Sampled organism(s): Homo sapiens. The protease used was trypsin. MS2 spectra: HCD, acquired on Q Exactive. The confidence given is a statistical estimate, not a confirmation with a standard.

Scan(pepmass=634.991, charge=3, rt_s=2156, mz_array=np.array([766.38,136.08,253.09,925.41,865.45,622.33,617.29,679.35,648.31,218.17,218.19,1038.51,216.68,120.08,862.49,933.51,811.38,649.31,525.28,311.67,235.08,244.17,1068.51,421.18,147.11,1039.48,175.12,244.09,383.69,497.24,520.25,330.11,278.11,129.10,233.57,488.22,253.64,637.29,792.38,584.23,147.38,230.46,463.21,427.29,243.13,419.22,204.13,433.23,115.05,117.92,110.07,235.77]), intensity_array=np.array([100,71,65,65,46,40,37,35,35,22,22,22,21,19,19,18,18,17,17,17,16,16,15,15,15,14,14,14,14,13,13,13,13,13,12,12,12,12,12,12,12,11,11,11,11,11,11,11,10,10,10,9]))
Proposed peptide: DHPALNYNIVSGPPSH[+57.0215]K
Assignment confidence: moderate
Measured neutral mass: 1901.951 Da
Fragment annotation: 110.07: imm. H, 129.10: y1-H2O, 136.08: imm. Y, 147.11: y1, 253.09: b2, 278.11: int NY, 311.67: y5++, 383.69: y7++, 421.18: b4, 433.23: y8++, 463.21: b8++, 525.28: y4, 622.33: y5, 648.31: b6, 679.35: y6, 766.38: y7, 811.38: b7, 865.45: y8, 925.41: b8, 1038.51: b9